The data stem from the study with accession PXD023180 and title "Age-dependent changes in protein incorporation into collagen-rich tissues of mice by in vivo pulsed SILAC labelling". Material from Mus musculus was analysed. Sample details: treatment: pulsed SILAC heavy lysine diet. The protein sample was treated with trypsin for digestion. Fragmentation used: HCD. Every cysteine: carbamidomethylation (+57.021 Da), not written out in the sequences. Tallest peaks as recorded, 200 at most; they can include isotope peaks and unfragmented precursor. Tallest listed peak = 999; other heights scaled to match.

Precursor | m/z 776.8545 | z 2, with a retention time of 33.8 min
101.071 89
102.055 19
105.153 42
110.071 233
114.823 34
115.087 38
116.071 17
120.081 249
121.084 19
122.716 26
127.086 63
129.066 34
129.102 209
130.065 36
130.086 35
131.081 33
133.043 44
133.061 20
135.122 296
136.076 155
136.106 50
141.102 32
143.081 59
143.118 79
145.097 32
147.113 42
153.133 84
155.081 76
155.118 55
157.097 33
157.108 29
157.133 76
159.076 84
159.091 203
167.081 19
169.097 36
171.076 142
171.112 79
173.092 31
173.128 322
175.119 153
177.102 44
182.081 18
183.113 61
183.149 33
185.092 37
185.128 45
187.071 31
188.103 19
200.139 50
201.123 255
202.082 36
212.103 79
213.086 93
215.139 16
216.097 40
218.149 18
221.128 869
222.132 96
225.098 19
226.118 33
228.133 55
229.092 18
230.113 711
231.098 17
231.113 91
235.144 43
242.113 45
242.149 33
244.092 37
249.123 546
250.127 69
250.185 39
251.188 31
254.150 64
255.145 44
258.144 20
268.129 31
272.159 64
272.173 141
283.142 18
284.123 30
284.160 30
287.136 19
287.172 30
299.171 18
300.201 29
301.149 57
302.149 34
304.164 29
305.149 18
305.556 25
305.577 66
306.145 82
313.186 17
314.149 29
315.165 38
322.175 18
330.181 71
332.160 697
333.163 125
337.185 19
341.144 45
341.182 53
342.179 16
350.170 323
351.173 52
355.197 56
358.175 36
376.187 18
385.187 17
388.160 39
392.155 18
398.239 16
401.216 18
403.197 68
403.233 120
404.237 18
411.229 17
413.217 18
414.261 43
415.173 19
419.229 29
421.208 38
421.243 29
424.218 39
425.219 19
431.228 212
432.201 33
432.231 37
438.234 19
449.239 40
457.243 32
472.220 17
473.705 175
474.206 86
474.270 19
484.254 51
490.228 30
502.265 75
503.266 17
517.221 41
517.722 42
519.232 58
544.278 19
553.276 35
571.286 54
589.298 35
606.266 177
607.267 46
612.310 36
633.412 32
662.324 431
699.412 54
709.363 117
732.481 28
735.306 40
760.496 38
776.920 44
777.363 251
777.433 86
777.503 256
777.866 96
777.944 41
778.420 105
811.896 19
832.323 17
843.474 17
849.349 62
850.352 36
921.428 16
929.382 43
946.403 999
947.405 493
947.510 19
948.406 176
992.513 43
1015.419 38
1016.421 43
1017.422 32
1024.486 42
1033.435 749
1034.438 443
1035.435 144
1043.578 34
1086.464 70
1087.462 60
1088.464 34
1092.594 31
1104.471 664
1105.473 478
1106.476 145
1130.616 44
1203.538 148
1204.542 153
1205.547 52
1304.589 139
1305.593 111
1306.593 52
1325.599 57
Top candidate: TFTVASPNESSCPR (99%)
Modified residues: only the fixed ones
Monoisotopic mass: 1551.6988 Da
Precursor error: -2.8 ppm
Measured neutral mass: 1551.694 Da
Peptide ends: one end was not made by the enzyme
Fragment annotation: Imm-E = 102.055, Imm-F = 120.081, Imm-F iso1 = 121.084, internal AS-CO = 131.081, Imm-C(cam) = 133.043, internal VA-CO = 143.118, internal SP-CO = 157.097, y1-H2O = 157.108, internal AS = 159.076, internal SP-H2O = 167.081, internal VA = 171.112, internal TV-CO = 173.128, y1 = 175.119, internal TV-H2O = 183.113, internal SP = 185.092, internal TV = 201.123, internal PN = 212.103, internal NE-CO = 216.097, a2 = 221.128, a2 iso1 = 222.132, b2-H2O = 231.113, internal NE = 244.092, b2 = 249.123, b2 iso1 = 250.127, internal TVA-H2O = 254.150, y2-NH3 = 255.145, internal VAS = 258.144, internal TVA = 272.159, y2 = 272.173, a3 = 322.175, b3-H2O = 332.160, b3-H2O iso1 = 333.163, internal PNE = 341.144, b3 = 350.170, b3 iso1 = 351.173, internal VASP = 355.197, y3-NH3 = 415.173, internal FTVA = 419.229, a4 = 421.243, b4-H2O = 431.228, y3 = 432.201, b4-H2O iso1 = 432.231, b4 = 449.239, y8++ = 473.705, y8++ iso1 = 474.206, b5-H2O = 502.265, b5-H2O iso1 = 503.266, y9++ = 517.221, y9++ iso1 = 517.722, y4 = 519.232, b6-H2O = 589.298, y5 = 606.266, y5 iso1 = 607.267, y6 = 735.306, y7-NH3 = 832.323, y7 = 849.349, y7 iso1 = 850.352, y8-NH3 = 929.382, y8 = 946.403, y8 iso1 = 947.405, y8 iso2 = 948.406, y9-H2O = 1015.419, y9-H2O iso1 = 1016.421, y9-H2O iso2 = 1017.422, y9 = 1033.435, y9 iso1 = 1034.438, y9 iso2 = 1035.435, y10-H2O = 1086.464, y10-H2O iso1 = 1087.462, y10-H2O iso2 = 1088.464, y10 = 1104.471, y10 iso1 = 1105.473, y10 iso2 = 1106.476, y11 = 1203.538, y11 iso1 = 1204.542, y11 iso2 = 1205.547, y12 = 1304.589, y12 iso1 = 1305.593, y12 iso2 = 1306.593